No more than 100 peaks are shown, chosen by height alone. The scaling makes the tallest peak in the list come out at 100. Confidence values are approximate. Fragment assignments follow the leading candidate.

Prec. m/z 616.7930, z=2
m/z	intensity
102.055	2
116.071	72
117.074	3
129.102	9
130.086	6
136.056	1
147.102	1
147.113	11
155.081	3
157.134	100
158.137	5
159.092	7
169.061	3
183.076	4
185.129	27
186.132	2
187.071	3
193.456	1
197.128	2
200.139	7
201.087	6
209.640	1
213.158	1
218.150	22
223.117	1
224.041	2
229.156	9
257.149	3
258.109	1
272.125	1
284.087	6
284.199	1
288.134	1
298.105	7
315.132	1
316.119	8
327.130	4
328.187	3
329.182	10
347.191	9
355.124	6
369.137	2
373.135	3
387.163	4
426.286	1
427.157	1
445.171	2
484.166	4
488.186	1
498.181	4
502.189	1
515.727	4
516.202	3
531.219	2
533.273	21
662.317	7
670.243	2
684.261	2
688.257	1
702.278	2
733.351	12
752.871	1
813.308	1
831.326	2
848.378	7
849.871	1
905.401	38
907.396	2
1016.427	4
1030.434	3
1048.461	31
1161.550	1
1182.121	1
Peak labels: Imm-E (102.055), y1-H2O (129.102), y1-NH3 (130.086), y1 (147.113), a2 (157.134), a2 M+1 (158.137), Imm-W (159.092), int E[Methyl]G-H2O (183.076), b2 (185.129), b2 M+1 (186.132), int DA (187.071), y2-H2O (200.139), int E[Methyl]G (201.087), y2 (218.150), int LE[Methyl]-CO (229.156), int LE[Methyl] (257.149), b3 (328.187), y3-H2O (329.182), y3 (347.191), int GDAE (373.135), int EWE (445.171), y9-H2O(2+) (515.727), y4 (533.273), y5 (662.317), y6 (733.351), y7 (848.378), y8 (905.401), y9 (1048.461), y10 (1161.550)
Rank 1: ALE[Methyl]GDAEWEAK, 0.90
PTMs: methylation on E3 | Calculated mass: 1231.5721 Da | Error: -0.5 ppm | Bond coverage: 10 of 10 | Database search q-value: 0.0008 | Precursor neutral mass: 1231.571 Da | Order taken from the database: none

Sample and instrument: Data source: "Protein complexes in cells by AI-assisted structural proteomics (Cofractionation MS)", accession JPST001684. Sample: Bacillus subtilis subsp. subtilis str. 168. The sample: strain: 168. Protein digestion was performed with trypsin. Measured on Q Exactive.